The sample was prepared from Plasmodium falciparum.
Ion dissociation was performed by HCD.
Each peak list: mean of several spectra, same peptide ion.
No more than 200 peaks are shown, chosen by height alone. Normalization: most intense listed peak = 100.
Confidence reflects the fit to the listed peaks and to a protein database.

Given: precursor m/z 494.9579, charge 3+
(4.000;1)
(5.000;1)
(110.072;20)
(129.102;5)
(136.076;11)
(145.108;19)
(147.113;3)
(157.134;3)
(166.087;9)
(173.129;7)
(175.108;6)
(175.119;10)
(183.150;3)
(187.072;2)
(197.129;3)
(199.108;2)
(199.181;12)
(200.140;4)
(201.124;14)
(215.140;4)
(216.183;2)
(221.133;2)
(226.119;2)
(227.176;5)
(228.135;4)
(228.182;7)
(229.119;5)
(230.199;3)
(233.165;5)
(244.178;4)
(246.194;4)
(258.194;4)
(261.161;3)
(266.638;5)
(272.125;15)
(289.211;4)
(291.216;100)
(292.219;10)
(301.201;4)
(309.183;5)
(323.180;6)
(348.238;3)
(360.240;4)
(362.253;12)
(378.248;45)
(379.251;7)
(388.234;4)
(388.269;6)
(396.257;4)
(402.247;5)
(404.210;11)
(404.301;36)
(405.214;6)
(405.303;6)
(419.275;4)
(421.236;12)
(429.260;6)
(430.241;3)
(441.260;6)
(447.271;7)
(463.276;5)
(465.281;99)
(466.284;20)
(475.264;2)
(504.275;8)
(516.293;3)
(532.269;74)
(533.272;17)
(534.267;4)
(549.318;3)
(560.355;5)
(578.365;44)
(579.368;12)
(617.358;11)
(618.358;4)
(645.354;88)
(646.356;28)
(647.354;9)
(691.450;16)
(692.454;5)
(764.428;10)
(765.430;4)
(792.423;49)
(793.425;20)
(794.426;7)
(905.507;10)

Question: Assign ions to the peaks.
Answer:
y1 +K[iTRAQ4plex] 291.216
y2 +S 378.248
y3 +S 465.281
y4 +L 578.365
y5 +L 691.450
b1 +[iTRAQ4plex]-V 244.178
b2 +C[Carbamidomethyl] 404.210
b3 +Q 532.269
b4 +L 645.354
b5 +F 792.423
b6 +L 905.507
y2-H2O 360.240
y3-H2O 447.271
y4-H2O 560.355
a1 216.183
a3 504.275
a4 617.358
a5 764.428
LS-CO internal 173.129
LL-CO internal 199.181
LS internal 201.124
LL internal 227.176
LF-CO internal 233.165
LF internal 261.161
intact tag 145.108
y1 isotope 292.219
y2 isotope 379.251
b2 isotope 405.214
y3 isotope 466.284
b3 isotope 533.272
b3 2nd isotope 534.267
y4 isotope 579.368
a4 isotope 618.358
b4 isotope 646.356
b4 2nd isotope 647.354
y5 isotope 692.454
a5 isotope 765.430
b5 isotope 793.425
b5 2nd isotope 794.426

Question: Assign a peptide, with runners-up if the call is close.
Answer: {"[iTRAQ4plex]-VC[Carbamidomethyl]QLFLLSSK[iTRAQ4plex]": "99%"}

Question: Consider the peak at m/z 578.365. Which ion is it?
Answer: Peak m/z 578.365 -> y4: the last 4 residues (LSSK), charge 1+.

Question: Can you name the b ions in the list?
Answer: b1, b2, b3, b4, b5 and b6.